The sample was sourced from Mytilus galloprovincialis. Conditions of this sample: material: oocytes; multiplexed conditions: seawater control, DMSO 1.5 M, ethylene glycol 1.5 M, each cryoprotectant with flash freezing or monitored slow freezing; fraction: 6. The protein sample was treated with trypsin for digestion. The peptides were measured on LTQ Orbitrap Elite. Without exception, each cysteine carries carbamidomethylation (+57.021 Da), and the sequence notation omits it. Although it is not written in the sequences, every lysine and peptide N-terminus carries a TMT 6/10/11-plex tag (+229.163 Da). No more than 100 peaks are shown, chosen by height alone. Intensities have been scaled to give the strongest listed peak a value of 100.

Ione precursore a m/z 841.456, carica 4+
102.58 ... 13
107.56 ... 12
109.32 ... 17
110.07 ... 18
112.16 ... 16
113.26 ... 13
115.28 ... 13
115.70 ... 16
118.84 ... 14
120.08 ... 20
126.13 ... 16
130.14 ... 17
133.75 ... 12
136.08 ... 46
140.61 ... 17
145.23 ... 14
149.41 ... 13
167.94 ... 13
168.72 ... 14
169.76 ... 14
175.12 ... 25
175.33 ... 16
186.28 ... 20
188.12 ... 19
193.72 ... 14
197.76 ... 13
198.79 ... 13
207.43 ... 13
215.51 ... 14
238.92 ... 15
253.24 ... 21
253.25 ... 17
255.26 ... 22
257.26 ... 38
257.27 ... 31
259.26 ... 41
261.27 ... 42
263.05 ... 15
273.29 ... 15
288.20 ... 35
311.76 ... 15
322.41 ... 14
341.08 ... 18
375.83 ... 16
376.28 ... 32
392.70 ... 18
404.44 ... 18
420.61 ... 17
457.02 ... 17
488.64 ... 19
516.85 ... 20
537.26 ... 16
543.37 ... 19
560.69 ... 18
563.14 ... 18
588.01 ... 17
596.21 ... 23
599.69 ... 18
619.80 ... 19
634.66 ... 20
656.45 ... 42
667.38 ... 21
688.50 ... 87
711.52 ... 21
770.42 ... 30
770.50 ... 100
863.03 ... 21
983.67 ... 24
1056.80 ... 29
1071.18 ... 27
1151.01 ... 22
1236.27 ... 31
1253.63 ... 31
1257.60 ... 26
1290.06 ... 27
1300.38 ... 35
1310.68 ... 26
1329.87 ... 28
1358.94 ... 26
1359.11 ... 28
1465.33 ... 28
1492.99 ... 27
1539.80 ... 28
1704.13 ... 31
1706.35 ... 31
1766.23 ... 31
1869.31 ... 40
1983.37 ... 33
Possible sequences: {"ISLLNLLAYYNSNDPPEEKTPEDLR": "probable, 90%"}
Calculated monoisotopic mass: 3361.7811 Da | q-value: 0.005 | From protein: Small ribosomal subunit protein mS39 (MGAL_10B016684, A0A8B6H645) | Taxon: Mytilus galloprovincialis | Neutral mass: 3361.795 Da | Order taken from the database: I1-L3, L6-D14, P15-D23
Peak identities:
* 175.12 = y1
* 288.20 = y2
* 1539.80 = y11
* 770.42 = y11 2+
* 543.37 = b3
* 656.45 = b4
* 770.50 = b5
* 136.08 = imm Y
* 126.13 = reporter ion
* 130.14 = reporter ion